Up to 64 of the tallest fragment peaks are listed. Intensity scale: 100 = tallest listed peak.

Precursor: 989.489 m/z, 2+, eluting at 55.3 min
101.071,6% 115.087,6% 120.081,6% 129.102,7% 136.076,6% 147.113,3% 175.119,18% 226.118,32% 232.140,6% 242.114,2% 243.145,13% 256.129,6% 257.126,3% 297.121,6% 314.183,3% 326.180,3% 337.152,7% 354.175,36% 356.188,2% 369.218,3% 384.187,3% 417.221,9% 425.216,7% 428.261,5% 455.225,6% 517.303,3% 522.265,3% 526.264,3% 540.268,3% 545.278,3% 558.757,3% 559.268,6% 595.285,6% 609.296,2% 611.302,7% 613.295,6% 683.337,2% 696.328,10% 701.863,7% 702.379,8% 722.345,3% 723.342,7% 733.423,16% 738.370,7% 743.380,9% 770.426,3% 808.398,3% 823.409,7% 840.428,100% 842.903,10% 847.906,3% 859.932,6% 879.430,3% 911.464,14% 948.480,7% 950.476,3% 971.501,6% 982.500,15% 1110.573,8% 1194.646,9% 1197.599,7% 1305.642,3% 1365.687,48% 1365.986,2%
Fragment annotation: 101.07 = Imm-Q, 175.12 = y1, 226.12 = int(PQ), 232.14 = y2, 242.11 = b3-18, 256.13 = int(SAP), 257.13 = int(QQ), 354.18 = int(PQQ), 384.19 = int(SAPQ), 417.22 = y4, 425.22 = int(APQQ), 455.23 = int(PASQA), 522.27 = int(PQQPA), 526.26 = int(PASQAA), 545.28 = y5, 595.29 = b6-18, 609.30 = int(PQQPAS), 613.30 = b6, 738.37 = y15-18(2+), 743.38 = y7, 823.41 = y8-17, 840.43 = y8, 859.93 = y17(2+), 911.46 = y9, 982.50 = y10, 1110.57 = y11, 1197.60 = y12, 1365.69 = y14
Top hit: TSAPQQPASQAAPPTQGQGR
Reliability: almost certain
Modified residues: none | Molecular formula: C81H132N28O30 | Intensity explained: 66% | Cleavages seen: 12 of 19 | Protein: Synapsin-1 (SYN1, P17600) | Taxon: Homo sapiens | Observed mass: 1976.963 Da | Stretches of unproven order: T1-A3, P4-Q6, P7-A8, P14-T15, G17-Q18

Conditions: The biological source of the sample is Homo sapiens. The sample: run type: fraction series; material: post-mortem brain tissue; clinical group: dementia; fraction: ERLIC fraction 08. Fragmentation by HCD.